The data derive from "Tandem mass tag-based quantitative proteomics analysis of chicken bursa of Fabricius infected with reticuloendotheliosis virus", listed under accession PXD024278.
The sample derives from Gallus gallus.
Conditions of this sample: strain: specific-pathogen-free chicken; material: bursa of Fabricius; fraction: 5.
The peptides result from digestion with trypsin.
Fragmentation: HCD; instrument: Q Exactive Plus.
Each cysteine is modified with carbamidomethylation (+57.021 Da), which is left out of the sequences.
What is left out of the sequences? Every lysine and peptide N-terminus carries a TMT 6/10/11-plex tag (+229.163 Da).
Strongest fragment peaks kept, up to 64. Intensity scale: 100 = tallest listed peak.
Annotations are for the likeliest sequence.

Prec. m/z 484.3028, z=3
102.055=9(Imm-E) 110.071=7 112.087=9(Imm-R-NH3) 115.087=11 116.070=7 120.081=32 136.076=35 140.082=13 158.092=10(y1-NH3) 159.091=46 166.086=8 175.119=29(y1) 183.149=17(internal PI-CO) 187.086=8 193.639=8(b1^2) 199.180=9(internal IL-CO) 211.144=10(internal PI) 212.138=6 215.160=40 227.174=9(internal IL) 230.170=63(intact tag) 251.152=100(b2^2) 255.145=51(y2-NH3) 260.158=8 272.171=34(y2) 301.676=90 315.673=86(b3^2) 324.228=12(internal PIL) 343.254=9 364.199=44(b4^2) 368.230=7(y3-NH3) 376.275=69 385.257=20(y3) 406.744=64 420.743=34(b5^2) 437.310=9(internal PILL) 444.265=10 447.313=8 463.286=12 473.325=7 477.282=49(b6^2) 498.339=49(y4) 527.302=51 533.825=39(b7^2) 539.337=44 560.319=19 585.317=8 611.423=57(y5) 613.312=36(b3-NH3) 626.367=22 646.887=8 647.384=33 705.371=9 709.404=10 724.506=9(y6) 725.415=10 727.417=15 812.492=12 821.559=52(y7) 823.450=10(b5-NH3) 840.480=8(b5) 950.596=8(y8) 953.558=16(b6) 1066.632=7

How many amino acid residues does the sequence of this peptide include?
10 amino acid residues.

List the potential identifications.
#1 RDEPILLLPR [99%]